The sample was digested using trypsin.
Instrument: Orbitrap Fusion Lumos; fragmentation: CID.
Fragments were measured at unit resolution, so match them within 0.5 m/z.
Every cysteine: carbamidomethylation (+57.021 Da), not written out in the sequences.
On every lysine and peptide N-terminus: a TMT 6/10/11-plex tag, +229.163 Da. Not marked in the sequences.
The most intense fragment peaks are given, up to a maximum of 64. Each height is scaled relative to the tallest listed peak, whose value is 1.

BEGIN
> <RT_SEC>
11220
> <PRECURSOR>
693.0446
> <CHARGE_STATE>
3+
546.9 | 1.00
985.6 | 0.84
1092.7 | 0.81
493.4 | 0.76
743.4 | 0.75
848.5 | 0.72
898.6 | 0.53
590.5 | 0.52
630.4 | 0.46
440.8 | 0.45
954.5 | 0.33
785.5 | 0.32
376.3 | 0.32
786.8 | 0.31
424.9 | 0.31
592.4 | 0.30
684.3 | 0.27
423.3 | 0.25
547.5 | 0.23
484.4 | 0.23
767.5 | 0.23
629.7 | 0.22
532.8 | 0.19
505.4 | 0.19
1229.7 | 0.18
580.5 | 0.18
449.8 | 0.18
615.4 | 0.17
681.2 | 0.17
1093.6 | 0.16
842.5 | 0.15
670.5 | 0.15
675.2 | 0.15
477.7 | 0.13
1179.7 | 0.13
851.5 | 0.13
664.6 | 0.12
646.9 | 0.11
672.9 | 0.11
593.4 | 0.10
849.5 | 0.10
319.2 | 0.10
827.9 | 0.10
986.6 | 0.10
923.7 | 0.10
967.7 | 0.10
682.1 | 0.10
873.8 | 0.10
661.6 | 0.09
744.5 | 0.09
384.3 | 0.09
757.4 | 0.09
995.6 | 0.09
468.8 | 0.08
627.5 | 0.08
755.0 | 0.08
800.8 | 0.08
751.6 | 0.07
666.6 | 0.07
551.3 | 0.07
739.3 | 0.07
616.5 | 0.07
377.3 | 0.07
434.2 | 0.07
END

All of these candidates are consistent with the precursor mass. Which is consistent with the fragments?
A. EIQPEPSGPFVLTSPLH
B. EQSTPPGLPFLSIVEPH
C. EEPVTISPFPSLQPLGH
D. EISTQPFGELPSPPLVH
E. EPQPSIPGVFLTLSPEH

The answer is EEPVTISPFPSLQPLGH, option C.

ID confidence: 99%
Interpreted peaks:
423.3,y4
551.3,y5
751.6,y7
376.3,y7++
848.5,y8
424.9,y8++
995.6,y9
1092.7,y10
546.9,y10++
1179.7,y11
590.5,y11++
646.9,y12++
785.5,b5
898.6,b6
985.6,b7
1229.7,b9
615.4,b9++
827.9,b13++
767.5,b5-H2O
967.7,b7-H2O
532.8,b8-H2O++
755.0,b12-H2O++
849.5,y8 iso1
986.6,b7 iso1
1093.6,y10 iso1